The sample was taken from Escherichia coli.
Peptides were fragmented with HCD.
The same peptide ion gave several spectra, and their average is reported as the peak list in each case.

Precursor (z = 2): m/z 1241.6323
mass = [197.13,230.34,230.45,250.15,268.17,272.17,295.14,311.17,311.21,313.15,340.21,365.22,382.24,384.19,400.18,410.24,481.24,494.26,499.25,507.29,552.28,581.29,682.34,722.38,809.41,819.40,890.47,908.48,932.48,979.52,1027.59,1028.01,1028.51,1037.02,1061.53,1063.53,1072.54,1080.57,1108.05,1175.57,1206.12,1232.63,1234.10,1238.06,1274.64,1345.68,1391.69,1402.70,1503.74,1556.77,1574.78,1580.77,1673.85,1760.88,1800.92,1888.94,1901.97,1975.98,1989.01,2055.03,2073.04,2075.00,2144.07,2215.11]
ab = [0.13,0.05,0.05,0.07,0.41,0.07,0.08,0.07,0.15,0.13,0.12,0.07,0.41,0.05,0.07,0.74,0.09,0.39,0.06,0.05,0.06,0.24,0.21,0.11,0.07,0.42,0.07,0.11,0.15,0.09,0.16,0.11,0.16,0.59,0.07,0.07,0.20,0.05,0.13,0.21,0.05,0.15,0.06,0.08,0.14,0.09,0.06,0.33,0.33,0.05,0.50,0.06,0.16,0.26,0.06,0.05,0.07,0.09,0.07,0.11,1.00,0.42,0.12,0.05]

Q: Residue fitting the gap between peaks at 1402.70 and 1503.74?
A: The gap amounts to 101.04; the matching residue is threonine (T) at residue mass 101.05.

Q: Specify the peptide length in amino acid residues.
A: It has 25 residues.

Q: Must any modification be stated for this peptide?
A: Modifications to report: none.

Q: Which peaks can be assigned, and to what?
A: 494.26: y4+; 581.29: y5+ +S; 682.34: y6+ +T; 819.40: y7+ +H; 932.48: y8+ +I; 1061.53: y9+ +E; 1175.57: y10+ +N; 1274.64: y11+ +V; 1345.68: y12+ +A; 1402.70: y13+ +G; 1503.74: y14+ +T; 1574.78: y15+ +A; 1673.85: y16+ +V; 1760.88: y17+ +S; 1888.94: y18+ +Q; 1975.98: y19+ +S; 2073.04: y20+ +P; 1037.02: y20++; 2144.07: y21+ +A; 1072.54: y21++; 2215.11: y22+ +A; 1108.05: y22++; 1206.12: y24++ +PV; 268.17: b3+ +APV; 410.24: b5+ +AA; 507.29: b6+ +P; 722.38: b8+ +SQ; 809.41: b9+ +S; 908.48: b10+ +V; 979.52: b11+ +A; 1080.57: b12+ +T; 1800.92: b19+; 1901.97: b20+ +T; 1989.01: b21+ +S; 1556.77: y15-H2O+; 2055.03: y20-H2O+; 1028.01: y20-H2O++; 1028.51: y20-NH3++; 250.15: b3-H2O+; 890.47: b10-H2O+; 1063.53: b12-NH3+; 382.24: a5+; 1232.63: precursor-H2O++; 197.13: int(PV); 295.14: int(PSQ-H2O); 313.15: int(PSQ); 384.19: int(APSQ); 400.18: int(PSQS); 481.24: int(EIHT); 499.25: int(PSQSV)

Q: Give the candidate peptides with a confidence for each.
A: APVAAPSQSVATGAVNEIHTSPYSK (high, 99%)

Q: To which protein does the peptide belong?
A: Sulfite reductase [NADPH] flavoprotein alpha-component (cysJ, P38038), residues 209 to 233.

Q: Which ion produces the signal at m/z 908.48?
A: m/z 908.48: b10+, the first 10 residues (APVAAPSQSV), charge 1+.

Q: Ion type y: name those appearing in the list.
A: y4, y5, y6, y7, y8, y9, y10, y11, y12, y13, y14, y15, y16, y17, y18, y19, y20, y21, y22 and y24.

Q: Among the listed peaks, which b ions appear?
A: b3, b5, b6, b8, b9, b10, b11, b12, b19, b20 and b21.